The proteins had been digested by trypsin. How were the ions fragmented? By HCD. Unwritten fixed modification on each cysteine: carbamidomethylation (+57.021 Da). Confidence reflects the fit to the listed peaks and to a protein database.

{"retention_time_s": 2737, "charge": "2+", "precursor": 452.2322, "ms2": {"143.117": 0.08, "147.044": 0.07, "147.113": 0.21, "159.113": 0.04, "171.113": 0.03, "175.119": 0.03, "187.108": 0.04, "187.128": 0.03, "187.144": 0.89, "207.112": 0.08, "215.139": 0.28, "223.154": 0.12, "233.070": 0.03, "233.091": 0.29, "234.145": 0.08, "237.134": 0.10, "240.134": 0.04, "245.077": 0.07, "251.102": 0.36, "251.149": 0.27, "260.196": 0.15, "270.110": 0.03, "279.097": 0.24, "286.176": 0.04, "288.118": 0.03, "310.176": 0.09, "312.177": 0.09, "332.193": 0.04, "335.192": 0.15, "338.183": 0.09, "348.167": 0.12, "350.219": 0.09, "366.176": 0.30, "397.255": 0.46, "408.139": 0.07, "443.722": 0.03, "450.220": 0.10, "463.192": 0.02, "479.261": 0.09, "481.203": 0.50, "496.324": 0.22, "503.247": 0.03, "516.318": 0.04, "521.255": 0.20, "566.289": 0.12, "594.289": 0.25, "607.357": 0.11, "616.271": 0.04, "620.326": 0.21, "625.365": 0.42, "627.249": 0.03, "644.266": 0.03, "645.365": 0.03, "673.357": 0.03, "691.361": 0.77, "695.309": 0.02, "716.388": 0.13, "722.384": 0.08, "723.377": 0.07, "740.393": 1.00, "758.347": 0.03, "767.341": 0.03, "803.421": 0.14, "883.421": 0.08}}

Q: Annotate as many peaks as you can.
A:
* 147.113 = y1
* 251.102 = a2
* 260.196 = y2
* 279.097 = b2
* 348.167 = internal EVH-H2O
* 350.219 = internal VHL
* 366.176 = internal EVH
* 397.255 = y3
* 408.139 = b3
* 443.722 = prec-NH3++
* 479.261 = internal EVHL
* 481.203 = internal DEVH
* 496.324 = y4
* 607.357 = y5-H2O
* 616.271 = a5
* 625.365 = y5
* 644.266 = b5
* 722.384 = y6-H2O
* 740.393 = y6

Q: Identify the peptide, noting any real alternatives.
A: YDEVHLK
Posterior probability: 99%
Other possibilities: none close

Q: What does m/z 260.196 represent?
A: The peak at m/z 260.196 comes from y2, that is, the last 2 residues (LK), charge 1+.

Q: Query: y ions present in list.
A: y1, y2, y3, y4, y5 and y6.

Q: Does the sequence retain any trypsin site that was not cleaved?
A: None.

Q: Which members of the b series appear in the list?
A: b2, b3 and b5.